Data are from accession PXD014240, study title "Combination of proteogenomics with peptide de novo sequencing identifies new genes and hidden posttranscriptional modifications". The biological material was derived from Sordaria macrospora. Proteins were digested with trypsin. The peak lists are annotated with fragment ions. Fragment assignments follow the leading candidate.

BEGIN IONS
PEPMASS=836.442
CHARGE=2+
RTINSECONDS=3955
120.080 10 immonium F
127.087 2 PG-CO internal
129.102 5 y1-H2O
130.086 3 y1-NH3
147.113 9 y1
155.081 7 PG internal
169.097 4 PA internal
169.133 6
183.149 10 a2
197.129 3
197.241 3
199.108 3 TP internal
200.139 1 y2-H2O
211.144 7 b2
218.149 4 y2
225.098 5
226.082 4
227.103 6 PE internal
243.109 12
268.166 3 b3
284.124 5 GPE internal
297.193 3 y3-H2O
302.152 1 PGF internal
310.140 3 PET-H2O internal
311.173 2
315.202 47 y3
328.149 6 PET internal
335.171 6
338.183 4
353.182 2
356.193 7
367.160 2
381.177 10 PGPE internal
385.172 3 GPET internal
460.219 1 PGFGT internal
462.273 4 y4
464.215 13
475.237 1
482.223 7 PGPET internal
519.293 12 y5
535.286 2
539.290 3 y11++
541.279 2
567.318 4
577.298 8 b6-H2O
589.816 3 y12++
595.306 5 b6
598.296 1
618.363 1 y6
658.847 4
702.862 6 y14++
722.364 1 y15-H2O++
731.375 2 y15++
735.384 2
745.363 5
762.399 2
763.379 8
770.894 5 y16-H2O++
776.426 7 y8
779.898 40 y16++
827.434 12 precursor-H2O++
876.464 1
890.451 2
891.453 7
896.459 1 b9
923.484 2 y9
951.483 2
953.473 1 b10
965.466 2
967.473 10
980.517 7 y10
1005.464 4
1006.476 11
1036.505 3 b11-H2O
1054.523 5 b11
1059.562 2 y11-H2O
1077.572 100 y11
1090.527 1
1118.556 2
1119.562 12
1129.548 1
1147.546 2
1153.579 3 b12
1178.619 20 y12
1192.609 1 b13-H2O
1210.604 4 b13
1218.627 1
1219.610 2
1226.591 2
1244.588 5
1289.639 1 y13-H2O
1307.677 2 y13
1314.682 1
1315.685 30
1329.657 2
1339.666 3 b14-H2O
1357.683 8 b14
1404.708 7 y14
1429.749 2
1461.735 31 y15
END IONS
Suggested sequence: LPGPETPGFGTVGFPAK - very strong
Chemical formula: C79H118N18O22; Monoisotopic mass: 1670.8668 Da; Bonds covered: 16 of 16; Source protein: Peptidase S8/S53 domain-containing protein (SMACR_00009, A0A8S8ZDY1); Position in protein: 7-23; Protein's organism: Sordaria macrospora; Measured neutral mass: 1670.869 Da; Order not fixed by the main ion series: none
Likely also present: QNLPVIDQSSLWNR, charge 2, m/z 835.44; its peaks: b2 243.109, b3 356.193, y7 890.451, y9 1118.556, y11 1314.682